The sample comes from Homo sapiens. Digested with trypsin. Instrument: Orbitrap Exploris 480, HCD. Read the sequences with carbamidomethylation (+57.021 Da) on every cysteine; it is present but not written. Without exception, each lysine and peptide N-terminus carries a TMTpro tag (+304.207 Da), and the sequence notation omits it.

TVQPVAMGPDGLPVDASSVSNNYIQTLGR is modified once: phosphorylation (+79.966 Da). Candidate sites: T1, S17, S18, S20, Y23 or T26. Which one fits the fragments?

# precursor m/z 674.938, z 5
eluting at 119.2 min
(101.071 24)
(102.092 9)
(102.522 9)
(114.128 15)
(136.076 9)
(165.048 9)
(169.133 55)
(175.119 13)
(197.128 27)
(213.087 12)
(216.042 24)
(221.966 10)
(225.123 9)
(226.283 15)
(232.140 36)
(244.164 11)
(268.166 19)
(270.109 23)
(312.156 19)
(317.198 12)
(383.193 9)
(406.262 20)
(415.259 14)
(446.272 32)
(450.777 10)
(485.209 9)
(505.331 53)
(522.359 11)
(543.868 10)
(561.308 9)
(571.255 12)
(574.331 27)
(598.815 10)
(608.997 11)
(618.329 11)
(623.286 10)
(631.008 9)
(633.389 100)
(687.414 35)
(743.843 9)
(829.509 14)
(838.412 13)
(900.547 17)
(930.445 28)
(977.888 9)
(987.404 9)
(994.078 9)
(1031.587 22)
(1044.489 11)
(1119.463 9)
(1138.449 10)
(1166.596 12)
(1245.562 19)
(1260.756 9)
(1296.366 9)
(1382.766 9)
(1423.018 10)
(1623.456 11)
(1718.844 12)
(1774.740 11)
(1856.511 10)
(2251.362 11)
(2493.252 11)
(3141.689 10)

What is seen for y7 at 930.445 and y8 at 1044.489 fits Y23 and does not fit S20. For y4 at 446.272, y5 at 574.331 and y6 at 687.414, Y23 gives a match and placement on T26 gives none. Fits Y23, not S18: y7 at 930.445, y8 at 1044.489 and y10 at 1245.562. The modified site is Y23, giving TVQPVAMGPDGLPVDASSVSNNY(ph)IQTLGR.

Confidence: 99%
Fragment assignments:
* 101.071 = immonium Q
* 136.076 = immonium Y
* 169.133 = int PV-CO
* 175.119 = y1
* 197.128 = int PV
* 213.087 = int PD
* 216.042 = immonium Y(ph)
* 232.140 = y2
* 268.166 = int PVA
* 270.109 = int GPD
* 312.156 = int PVD
* 383.193 = int PDGL
* 406.262 = b1
* 446.272 = y4
* 505.331 = b2
* 571.255 = y9-NH3^2
* 574.331 = y5
* 623.286 = y10^2
* 633.389 = b3
* 687.414 = y6
* 829.509 = b5
* 900.547 = b6
* 930.445 = y7
* 1031.587 = b7
* 1044.489 = y8
* 1245.562 = y10